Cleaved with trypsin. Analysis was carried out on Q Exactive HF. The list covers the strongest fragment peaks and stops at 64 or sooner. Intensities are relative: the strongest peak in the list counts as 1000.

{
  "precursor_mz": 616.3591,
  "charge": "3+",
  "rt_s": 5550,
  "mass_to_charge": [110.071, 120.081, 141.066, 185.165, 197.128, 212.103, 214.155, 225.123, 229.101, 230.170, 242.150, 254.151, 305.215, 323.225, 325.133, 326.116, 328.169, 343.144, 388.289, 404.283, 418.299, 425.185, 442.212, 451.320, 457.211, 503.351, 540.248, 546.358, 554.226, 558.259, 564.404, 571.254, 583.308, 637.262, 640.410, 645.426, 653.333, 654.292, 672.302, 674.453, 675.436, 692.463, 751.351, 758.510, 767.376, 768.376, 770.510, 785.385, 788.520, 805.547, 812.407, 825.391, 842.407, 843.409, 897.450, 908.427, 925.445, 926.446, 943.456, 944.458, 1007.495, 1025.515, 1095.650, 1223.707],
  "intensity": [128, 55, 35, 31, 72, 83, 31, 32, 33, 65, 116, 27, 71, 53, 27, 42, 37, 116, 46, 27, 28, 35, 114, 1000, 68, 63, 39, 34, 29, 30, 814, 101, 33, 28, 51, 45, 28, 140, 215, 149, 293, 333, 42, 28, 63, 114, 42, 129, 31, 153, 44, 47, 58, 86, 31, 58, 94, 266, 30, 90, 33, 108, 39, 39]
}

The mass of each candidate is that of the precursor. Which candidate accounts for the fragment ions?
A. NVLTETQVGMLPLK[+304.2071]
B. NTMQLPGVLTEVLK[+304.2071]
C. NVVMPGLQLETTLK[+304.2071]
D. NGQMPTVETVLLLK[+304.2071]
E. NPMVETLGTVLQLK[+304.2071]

E, NPMVETLGTVLQLK[+304.2071].

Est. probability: 0.99
Fragment ions: [(212.103, "b2"), (214.155, "internal LQ-28"), (229.101, "internal PM"), (242.150, "internal LQ"), (305.215, "tag ion"), (325.133, "b3-18"), (326.116, "b3-17"), (328.169, "internal PMV"), (343.144, "b3"), (425.185, "b4-17"), (442.212, "b4"), (451.320, "y1"), (457.211, "internal PMVE"), (554.226, "b5-17"), (558.259, "internal PMVET"), (564.404, "y2"), (571.254, "b5"), (654.292, "b6-18"), (672.302, "b6"), (674.453, "y3-18"), (675.436, "y3-17"), (692.463, "y3"), (767.376, "b7-18"), (785.385, "b7"), (788.520, "y4-17"), (805.547, "y4"), (842.407, "b8"), (925.445, "b9-18"), (943.456, "b9")]